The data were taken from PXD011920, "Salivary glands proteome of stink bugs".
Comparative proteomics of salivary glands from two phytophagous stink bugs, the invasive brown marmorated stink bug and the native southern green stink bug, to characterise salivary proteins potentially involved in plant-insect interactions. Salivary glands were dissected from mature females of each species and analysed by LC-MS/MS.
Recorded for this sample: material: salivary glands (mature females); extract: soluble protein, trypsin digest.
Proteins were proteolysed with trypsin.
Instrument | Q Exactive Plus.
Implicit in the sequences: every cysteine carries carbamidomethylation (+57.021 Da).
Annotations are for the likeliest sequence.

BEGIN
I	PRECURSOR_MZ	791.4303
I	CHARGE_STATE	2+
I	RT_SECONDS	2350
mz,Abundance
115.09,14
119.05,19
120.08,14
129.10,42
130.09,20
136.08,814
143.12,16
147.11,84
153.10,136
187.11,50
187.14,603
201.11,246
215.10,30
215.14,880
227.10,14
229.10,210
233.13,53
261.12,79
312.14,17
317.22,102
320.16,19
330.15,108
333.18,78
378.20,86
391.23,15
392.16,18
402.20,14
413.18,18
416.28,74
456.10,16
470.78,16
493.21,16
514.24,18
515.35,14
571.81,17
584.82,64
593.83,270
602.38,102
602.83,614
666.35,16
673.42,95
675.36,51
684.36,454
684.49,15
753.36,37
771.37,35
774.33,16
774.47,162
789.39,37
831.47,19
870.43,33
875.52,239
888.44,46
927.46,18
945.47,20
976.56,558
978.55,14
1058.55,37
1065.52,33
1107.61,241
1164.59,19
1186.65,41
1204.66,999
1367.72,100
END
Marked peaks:
- 147.11: y1
- 317.22: y3
- 416.28: y4
- 515.35: y5
- 602.38: y6
- 673.42: y7
- 774.47: y8
- 875.52: y9
- 976.56: y10
- 1107.61: y11
- 1204.66: y12
- 602.83: y12^2
- 1367.72: y13
- 684.36: y13^2
- 215.14: b2
- 378.20: b3
- 129.10: y1-H2O
- 130.09: y1-NH3
- 1186.65: y12-H2O
- 593.83: y12-H2O^2
- 675.36: y13-H2O^2
- 187.14: a2
- 187.11: internal SV
- 201.11: internal PM-CO
- 229.10: internal PM
- 233.13: internal YP-CO
- 261.12: internal YP
- 312.14: internal PMT-H2O
- 330.15: internal PMT
- 392.16: internal YPM
- 493.21: internal YPMT
- 136.08: imm(Y)
Likeliest peptide: TLYPMTTTASVVGIK
Match confidence: 99%
Alternatives: none
Formula: C71H120N16O22S
Error: -1.5 ppm
Bonds covered: 12 of 14